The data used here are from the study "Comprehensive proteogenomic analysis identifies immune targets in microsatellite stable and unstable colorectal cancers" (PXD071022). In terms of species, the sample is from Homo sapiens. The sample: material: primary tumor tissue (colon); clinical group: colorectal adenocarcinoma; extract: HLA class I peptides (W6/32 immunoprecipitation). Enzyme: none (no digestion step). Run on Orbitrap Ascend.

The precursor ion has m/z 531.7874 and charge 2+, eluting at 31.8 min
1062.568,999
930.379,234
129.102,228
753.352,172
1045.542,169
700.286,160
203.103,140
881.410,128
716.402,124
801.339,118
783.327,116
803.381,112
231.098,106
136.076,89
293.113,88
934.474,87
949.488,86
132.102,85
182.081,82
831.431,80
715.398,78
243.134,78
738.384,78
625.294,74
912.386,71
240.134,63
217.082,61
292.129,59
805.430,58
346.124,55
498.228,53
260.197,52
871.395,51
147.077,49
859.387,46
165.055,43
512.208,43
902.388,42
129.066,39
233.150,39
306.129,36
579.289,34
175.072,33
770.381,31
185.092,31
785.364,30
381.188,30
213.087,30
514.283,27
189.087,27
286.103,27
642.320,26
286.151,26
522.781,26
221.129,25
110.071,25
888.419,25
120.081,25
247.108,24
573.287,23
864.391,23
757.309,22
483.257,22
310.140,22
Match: KEDTVTEKL (90%)
Modified residues: none
Chemical formula: C45H79N11O18
Precursor mass error: -0.2 ppm
Explained intensity: 30%
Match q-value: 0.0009
From protein: Ubiquitin-conjugating enzyme E2 variant 3 (UEVLD, Q8IX04)
Order not fixed by the main ion series: D3-V5, T6-E7
Peak annotations: parent at 1062.568, b7 at 803.381, y8 at 934.474, y1 at 132.102, b2-18 at 240.134, y7 at 805.430, y2 at 260.197, b7-18 at 785.364, parent-18^2 at 522.781, b5 at 573.287
Likely interfering peptide: SSEAHLQQY (2+, m/z 531.75): b2 at 175.072, y1 at 182.081, y2 at 310.140, b5 at 512.208, b6 at 625.294, b7 at 753.352, b8 at 881.410, y7 at 888.419